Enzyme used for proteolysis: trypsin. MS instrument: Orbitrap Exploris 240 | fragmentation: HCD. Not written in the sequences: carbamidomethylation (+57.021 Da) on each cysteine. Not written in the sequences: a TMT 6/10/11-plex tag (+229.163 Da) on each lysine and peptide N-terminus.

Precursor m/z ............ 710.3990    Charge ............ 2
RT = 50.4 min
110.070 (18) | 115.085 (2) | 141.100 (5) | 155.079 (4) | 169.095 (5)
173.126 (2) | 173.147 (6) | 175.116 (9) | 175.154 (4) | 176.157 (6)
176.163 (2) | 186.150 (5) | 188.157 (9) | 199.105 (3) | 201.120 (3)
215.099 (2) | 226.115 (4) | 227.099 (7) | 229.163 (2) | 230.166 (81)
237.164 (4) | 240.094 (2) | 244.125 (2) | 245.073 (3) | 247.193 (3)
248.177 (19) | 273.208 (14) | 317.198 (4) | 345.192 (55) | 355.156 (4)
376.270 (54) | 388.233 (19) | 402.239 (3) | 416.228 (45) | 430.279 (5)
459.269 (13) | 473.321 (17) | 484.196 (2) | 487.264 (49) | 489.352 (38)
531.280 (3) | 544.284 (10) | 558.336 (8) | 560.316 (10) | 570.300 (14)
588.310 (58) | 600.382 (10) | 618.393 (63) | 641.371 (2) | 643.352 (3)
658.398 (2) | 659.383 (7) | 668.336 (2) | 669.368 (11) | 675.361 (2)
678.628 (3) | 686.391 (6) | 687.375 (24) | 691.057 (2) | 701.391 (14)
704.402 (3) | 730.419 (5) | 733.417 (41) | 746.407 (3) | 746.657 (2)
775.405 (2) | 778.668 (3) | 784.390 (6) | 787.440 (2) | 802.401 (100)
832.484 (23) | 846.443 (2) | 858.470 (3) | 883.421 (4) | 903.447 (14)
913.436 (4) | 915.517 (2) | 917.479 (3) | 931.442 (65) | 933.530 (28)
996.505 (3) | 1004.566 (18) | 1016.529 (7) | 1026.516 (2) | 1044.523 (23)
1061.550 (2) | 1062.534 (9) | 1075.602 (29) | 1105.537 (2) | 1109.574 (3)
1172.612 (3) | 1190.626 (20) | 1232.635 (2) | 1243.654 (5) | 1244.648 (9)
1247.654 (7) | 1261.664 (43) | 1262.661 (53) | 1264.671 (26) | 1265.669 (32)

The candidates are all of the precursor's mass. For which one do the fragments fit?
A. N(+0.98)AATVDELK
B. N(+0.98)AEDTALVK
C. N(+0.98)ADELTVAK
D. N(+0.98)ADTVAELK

Best fit: A
Matched b and y ions by option: 16 for A, 6 for B, 6 for C and 10 for D.

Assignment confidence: near certain
Ions assigned: 173.126 [internal-TV-CO]; 201.120 [internal-TV]; 215.099 [internal-VD]; 226.115 [internal-AAT-H2O]; 230.166 [intact tag]; 244.125 [internal-AAT]; 245.073 [internal-DE]; 317.198 [a1]; 345.192 [b1]; 376.270 [y1]; 388.233 [a2]; 416.228 [b2]; 459.269 [a3]; 487.264 [b3]; 489.352 [y2]; 560.316 [a4]; 570.300 [b4-H2O]; 588.310 [b4]; 600.382 [y3-H2O]; 618.393 [y3]; 659.383 [a5]; 669.368 [b5-H2O]; 687.375 [b5]; 701.391 [prec-H2O++]; 733.417 [y4]; 784.390 [b6-H2O]; 802.401 [b6]; 832.484 [y5]; 903.447 [a7]; 913.436 [b7-H2O]; 915.517 [y6-H2O]; 931.442 [b7]; 933.530 [y6]; 1004.566 [y7]; 1016.529 [a8]; 1026.516 [b8-H2O]; 1044.523 [b8]; 1075.602 [y8]